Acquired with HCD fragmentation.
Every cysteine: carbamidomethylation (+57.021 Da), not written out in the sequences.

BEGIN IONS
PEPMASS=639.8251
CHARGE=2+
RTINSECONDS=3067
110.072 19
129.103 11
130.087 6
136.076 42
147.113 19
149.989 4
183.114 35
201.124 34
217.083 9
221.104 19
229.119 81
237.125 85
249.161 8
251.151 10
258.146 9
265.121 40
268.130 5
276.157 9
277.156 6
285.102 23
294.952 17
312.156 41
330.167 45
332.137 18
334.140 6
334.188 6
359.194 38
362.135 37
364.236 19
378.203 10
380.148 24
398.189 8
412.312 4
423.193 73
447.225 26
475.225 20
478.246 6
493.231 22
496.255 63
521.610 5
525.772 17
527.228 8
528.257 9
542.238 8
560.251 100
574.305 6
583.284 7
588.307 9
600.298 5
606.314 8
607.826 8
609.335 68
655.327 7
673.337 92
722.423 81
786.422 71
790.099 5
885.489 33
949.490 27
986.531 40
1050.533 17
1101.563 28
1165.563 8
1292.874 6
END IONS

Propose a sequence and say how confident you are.
IDTYLLHM[Oxidation]EK, high

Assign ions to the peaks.
110.072: imm H; 129.103: y1-18; 130.087: y1-17; 136.076: imm Y; 147.113: y1; 201.124: a2; 217.083: internal-DT; 229.119: b2; 237.125: internal-TY-28; 249.161: internal-YL-28; 251.151: internal-LH; 258.146: y2-18; 265.121: internal-TY; 276.157: y2; 277.156: internal-YL; 285.102: internal-HM[Oxidation]; 312.156: b3-18; 330.167: b3; 359.194: y3-64; 362.135: internal-DTY-18; 364.236: internal-LLH; 378.203: internal-TYL; 380.148: internal-DTY; 398.189: internal-LHM[Oxidation]; 423.193: y3; 475.225: b4-18; 493.231: b4; 496.255: y4-64; 525.772: y8^2; 527.228: internal-LHM[Oxidation]E; 542.238: y4-18; 560.251: y4; 583.284: y9^2; 588.307: b5-18; 606.314: b5; 607.826: prec-64^2; 609.335: y5-64; 655.327: y5-18; 673.337: y5; 722.423: y6-64; 786.422: y6; 885.489: y7-64; 949.490: y7; 986.531: y8-64; 1050.533: y8; 1101.563: y9-64; 1165.563: y9

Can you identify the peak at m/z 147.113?
m/z 147.113 is identified as y1, representing the last residue (K), charge 1+.

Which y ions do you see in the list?
y1, y2, y3, y4, y5, y6, y7, y8 and y9.

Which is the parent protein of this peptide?
Cytochrome P450 2B6 (CYP2B6, P20813), residues 265 to 274.

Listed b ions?
b2, b3, b4 and b5.